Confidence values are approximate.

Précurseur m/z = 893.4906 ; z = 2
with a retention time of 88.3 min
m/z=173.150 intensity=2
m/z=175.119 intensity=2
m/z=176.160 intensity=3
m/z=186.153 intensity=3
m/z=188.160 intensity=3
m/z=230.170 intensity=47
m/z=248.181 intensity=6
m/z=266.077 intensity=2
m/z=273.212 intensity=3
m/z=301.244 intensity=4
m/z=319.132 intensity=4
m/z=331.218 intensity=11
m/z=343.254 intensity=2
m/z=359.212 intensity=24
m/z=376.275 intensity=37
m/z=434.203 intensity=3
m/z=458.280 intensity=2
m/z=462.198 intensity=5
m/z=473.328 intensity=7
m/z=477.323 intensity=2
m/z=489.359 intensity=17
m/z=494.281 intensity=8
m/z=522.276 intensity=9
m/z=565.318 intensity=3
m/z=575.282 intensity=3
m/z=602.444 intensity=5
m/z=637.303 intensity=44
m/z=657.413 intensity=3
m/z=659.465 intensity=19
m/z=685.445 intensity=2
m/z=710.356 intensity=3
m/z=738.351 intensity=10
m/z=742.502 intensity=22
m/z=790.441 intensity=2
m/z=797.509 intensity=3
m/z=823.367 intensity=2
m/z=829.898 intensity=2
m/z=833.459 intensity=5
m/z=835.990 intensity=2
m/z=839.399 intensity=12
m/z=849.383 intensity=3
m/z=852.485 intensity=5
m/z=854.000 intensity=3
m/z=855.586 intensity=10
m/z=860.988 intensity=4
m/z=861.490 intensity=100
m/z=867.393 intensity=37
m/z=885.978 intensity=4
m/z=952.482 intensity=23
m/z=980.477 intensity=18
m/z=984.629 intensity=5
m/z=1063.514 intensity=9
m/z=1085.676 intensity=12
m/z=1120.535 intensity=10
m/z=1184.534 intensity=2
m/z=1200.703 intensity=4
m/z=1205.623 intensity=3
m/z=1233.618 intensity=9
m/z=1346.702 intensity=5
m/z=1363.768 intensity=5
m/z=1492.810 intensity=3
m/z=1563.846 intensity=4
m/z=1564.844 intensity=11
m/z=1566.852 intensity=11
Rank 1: (tmt)-EYDTEIM(ox)GLLK(tmt)
Match confidence: secure
Modifications: a TMT 6/10/11-plex tag on the N-terminus, oxidation on M7 and a TMT 6/10/11-plex tag on K11
Chemical formula: C74[13C]8H134N14[15N]2O25S
Error: +1.7 ppm
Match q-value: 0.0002
From protein: Succinate dehydrogenase assembly factor 2-A, mitochondrial (CG14757, Q4V5I9)
Taxon: Drosophila melanogaster
Stretches of unproven order: none
Interpreted peaks:
  376.275 y1
  489.359 y2
  602.444 y3
  659.465 y4
  359.212 b1
  522.276 b2
  637.303 b3
  738.351 b4
  867.393 b5
  980.477 b6
  1184.534 b8
  742.502 y5-CH4SO
  855.586 y6-CH4SO
  984.629 y7-CH4SO
  1085.676 y8-CH4SO
  1200.703 y9-CH4SO
  1363.768 y10-CH4SO
  849.383 b5-H2O
  1063.514 b7-CH4SO
  1120.535 b8-CH4SO
  1233.618 b9-CH4SO
  1346.702 b10-CH4SO
  331.218 a1
  494.281 a2
  710.356 a4
  839.399 a5
  952.482 a6
  861.490 precursor-CH4SO 2+
  230.170 tag ion

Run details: In terms of species, the sample is from Drosophila melanogaster. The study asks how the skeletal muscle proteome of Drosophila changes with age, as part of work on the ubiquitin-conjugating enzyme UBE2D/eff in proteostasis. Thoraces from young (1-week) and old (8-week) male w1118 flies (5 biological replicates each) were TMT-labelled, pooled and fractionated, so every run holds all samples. Recorded for this sample: run type: fraction series; strain: w1118; material: thorax (skeletal muscle), male; mixed conditions: age 1 week and 8 weeks; fraction: 12. Digested with trypsin. Recorded with HCD fragmentation (instrument: Orbitrap Fusion).